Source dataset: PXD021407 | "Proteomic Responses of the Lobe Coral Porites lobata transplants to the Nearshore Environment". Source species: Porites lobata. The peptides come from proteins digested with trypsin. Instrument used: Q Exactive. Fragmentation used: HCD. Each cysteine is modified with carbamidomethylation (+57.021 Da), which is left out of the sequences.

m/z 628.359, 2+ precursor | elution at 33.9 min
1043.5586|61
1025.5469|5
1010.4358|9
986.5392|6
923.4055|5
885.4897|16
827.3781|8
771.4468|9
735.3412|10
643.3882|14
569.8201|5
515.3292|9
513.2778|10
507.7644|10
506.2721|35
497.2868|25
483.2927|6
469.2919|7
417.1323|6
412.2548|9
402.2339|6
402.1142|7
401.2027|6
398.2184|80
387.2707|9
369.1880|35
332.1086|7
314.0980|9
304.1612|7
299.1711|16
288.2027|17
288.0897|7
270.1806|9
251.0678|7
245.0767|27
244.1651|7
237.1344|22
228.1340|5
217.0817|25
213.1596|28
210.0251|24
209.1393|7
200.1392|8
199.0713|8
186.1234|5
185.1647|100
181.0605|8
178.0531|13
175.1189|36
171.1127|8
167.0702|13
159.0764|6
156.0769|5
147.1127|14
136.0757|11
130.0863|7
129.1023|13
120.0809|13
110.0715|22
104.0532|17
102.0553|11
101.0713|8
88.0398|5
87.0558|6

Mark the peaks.
175.1189 → y1+ +R
288.2027 → y2+ +I
387.2707 → y3+ +V
515.3292 → y4+ +Q
643.3882 → y5+ +Q
771.4468 → y6+ +Q
885.4897 → y7+ +N
986.5392 → y8+ +T
1043.5586 → y9+ +G
213.1596 → b2+ +VI
270.1806 → b3+ +G
1025.5469 → y9-H2O+
513.2778 → y9-H2O++
569.8201 → y10-H2O++
185.1647 → a2+
87.0558 → imm(N)
101.0713 → imm(Q)

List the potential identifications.
- VIGTNQQQVIR 99%

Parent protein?
Spondin-like TSP1 domain-containing protein (PLOB_00001658, A0ABN8Q365), residues 635 to 645.

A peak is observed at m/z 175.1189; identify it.
You are looking at y1+ at m/z 175.1189, which corresponds to the last residue (R), charge 1+.

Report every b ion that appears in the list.
b2 and b3.

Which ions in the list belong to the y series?
y1, y2, y3, y4, y5, y6, y7, y8 and y9.